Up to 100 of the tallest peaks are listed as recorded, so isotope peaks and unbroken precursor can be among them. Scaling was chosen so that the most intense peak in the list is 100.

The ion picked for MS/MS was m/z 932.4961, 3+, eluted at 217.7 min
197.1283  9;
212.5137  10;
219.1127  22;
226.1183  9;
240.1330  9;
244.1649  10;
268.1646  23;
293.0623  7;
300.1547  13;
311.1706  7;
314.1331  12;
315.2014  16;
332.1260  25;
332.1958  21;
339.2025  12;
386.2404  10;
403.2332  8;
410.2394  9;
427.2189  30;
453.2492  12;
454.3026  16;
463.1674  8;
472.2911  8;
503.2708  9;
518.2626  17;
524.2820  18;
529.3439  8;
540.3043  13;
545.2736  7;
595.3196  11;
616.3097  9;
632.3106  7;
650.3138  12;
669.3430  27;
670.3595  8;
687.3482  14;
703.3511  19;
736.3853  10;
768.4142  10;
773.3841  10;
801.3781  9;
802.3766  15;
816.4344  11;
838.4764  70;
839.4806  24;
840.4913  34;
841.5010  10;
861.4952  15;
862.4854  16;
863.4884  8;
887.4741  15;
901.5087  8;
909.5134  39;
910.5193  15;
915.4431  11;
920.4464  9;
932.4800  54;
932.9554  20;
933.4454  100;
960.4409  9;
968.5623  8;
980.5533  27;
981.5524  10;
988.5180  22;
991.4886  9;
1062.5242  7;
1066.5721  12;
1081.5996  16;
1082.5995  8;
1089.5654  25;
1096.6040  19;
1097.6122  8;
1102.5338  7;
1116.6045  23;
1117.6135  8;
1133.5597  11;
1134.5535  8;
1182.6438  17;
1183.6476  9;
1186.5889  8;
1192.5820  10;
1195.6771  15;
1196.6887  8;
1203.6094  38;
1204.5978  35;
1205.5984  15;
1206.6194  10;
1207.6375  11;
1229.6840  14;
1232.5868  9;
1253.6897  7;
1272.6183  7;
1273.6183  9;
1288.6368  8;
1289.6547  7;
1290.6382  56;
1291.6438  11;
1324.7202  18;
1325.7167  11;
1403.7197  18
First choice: AFLADPSAFAAAAPVAAATTAAPAAAAAAPAK, secure, 99%
Mods: none | Precursor mass error: +0.4 ppm | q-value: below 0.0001 | Protein: 60S acidic ribosomal protein P0 (RPLP0, F6WAG2) | Species: Callithrix jacchus | Order taken from the database: A1-F2, P6-A8, P14-A16, P23-A28, P30-K32
Fragment ions:
y10+ 838.4764
y11+ 909.5134
b13+ 1204.5978
y12+ 980.5533
y10+ isotope 839.4806
APV internal 268.1646
b2+ 219.1127
b3+ 332.1958
y16+ 1324.7202
b5+ 518.2626
y14+ 1182.6438
y3+ 315.2014
y13+ 1081.5996
y11+ isotope 910.5193
b13+ isotope 1205.5984
LAD internal 300.1547
AAPV internal 339.2025
b12+ 1133.5597
y16+ isotope 1325.7167
b8+ 773.3841
y12+ isotope 981.5524
y4+ 386.2404
PVAAA internal 410.2394
b9+ 920.4464
AAP internal 240.1330
y14+ isotope 1183.6476
b10+ 991.4886
b12+ isotope 1134.5535
b4+ 403.2332
y13+ isotope 1082.5995
b13-H2O+ 1186.5889
AAAP internal 311.1706
b11+ 1062.5242
y15+ 1253.6897
PSAFAA internal 545.2736
Looks chimeric with: AVC[Carboxymethyl]MLSNTTAIAEAWAR, charge 2, m/z 933.45; its peaks: b3+ 332.1260, b4+ 463.1674, y4+ 503.2708, y5+ 632.3106, y6+ 703.3511, y7+ 816.4344, y8+ 887.4741, y9+ 988.5180, y10+ 1089.5654, y11+ 1203.6094, y12+ 1290.6382, y13+ 1403.7197

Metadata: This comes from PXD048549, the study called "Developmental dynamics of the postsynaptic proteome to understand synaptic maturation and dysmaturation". The study covers Callithrix jacchus and Mus musculus. The study tracks how the protein composition of the postsynaptic density changes during brain development in mice (2 to 12 weeks) and common marmosets (0 to 24 months) using label-free proteomics of purified postsynaptic density fractions. This dataset holds a single marmoset brain run, so it supports no within-dataset comparison. Postsynaptic density purified by differential and sucrose gradient centrifugation; reduction, carboxymethylation, desalting, trypsin digestion; nano-LC C18 250 min gradient on Q Exactive HF-X, positive mode, top-10 data-dependent acquisition, label-free quantification. The protein sample was treated with trypsin for digestion. Fragmentation by HCD; spectra measured on Q Exactive HF-X.